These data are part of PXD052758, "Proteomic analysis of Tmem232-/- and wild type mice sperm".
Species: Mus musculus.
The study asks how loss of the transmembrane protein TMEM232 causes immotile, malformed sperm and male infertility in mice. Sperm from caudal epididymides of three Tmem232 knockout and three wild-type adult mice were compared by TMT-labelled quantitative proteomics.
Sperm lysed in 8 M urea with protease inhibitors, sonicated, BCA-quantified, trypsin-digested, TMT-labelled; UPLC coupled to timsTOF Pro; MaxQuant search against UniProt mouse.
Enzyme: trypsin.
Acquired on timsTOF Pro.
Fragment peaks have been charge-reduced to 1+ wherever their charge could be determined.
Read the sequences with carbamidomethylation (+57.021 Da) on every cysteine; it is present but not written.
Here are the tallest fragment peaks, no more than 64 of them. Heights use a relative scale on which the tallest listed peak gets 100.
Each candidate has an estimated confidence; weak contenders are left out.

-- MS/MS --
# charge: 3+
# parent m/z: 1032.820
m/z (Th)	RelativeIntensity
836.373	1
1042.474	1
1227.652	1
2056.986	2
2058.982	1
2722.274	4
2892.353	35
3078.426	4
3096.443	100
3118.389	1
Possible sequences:
1) GFP(+15.99)GP(+15.99)P(+15.99)GPDGLP(+15.99)GSM(+15.99)GPP(+15.99)GTPSVDHGFLVTR: less likely
2) GFP(+15.99)GP(+15.99)P(+15.99)GPDGLP(+15.99)GSMGP(+15.99)P(+15.99)GTPSVDHGFLVTR: less likely
Neutral mass: 3095.438 Da
Identified fragments under the best match:
| m/z | ion |
|---|---|
| 1227.652 | y11 |
| 2056.986 | y20 |
| 2722.274 | y27 |
| 2892.353 | y29 |
| 3096.443 | prec |